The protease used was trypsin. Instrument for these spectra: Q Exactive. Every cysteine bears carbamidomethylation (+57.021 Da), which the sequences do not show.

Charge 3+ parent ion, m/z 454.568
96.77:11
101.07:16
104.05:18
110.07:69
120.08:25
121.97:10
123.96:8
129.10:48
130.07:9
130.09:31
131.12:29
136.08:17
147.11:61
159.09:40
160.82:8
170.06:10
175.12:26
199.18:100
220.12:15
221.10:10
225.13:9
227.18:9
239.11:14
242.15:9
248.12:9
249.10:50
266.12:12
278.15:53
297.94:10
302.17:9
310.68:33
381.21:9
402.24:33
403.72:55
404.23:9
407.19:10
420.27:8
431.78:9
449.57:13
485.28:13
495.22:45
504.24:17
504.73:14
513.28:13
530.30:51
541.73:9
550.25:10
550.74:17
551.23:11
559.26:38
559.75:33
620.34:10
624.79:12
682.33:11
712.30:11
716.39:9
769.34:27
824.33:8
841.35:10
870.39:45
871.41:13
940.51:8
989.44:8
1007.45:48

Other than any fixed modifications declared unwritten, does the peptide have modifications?
No, there is none to report.

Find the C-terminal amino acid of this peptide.
K (lysine).

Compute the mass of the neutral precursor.
1360.682 Da, which is the difference m/z − 1.00728 multiplied by 3.

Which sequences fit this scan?
1) IIQHTSFQEMK: almost certain, 99%

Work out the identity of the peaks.
101.07 imm Q; 104.05 imm M; 110.07 imm H; 120.08 imm F; 129.10 y1-H2O; 130.09 y1-NH3; 147.11 y1; 199.18 a2; 221.10 internal-HT-H2O; 227.18 b2; 239.11 internal-HT; 266.12 internal-QH; 278.15 y2; 407.19 y3; 495.22 y8-H2O²⁺; 504.24 y8²⁺; 559.26 y9-H2O²⁺; 559.75 y9-NH3²⁺; 624.79 y10²⁺; 682.33 y5; 769.34 y6; 870.39 y7; 989.44 y8-H2O; 1007.45 y8

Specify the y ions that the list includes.
y1, y2, y3, y5, y6, y7, y8 and y10.

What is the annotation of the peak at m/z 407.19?
m/z 407.19 = y3; the last 3 residues (EMK), charge 1+.